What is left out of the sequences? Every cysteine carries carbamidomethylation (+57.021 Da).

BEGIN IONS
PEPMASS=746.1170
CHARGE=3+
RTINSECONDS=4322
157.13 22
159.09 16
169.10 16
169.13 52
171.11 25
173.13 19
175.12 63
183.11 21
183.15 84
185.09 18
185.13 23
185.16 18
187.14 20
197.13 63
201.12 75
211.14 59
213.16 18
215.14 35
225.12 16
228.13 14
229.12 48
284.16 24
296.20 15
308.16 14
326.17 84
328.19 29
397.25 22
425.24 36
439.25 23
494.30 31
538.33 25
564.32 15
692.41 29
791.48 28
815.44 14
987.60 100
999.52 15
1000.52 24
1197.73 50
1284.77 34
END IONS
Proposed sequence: LPLDVISTLSPLPVVKEIFR (weak, 50%) or LPLDVISTISPLPVVKEIFR (weak, 50%)
Leucine and isoleucine cannot be told apart here.
Measured neutral mass: 2235.329 Da
Ion assignments (best match): internal PV-CO (169.13); internal IS-CO (173.13); y1 (175.12); internal IS-H2O (183.11); a2 (183.15); internal SP (185.09); internal VI-CO (185.16); internal TL-CO (187.14); internal PV (197.13); internal IS (201.12); b2 (211.14); internal VI (213.16); internal TL (215.14); internal LD (229.12); internal PVV (296.20); internal PLD (326.17); internal LDV (328.19); internal PLDV (425.24); b4 (439.25); y8++ (494.30); b5 (538.33); y4 (564.32); y5 (692.41); y6 (791.48); y8 (987.60); y10 (1197.73); y11 (1284.77)

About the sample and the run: Digestion was done with trypsin. Fragmentation | HCD.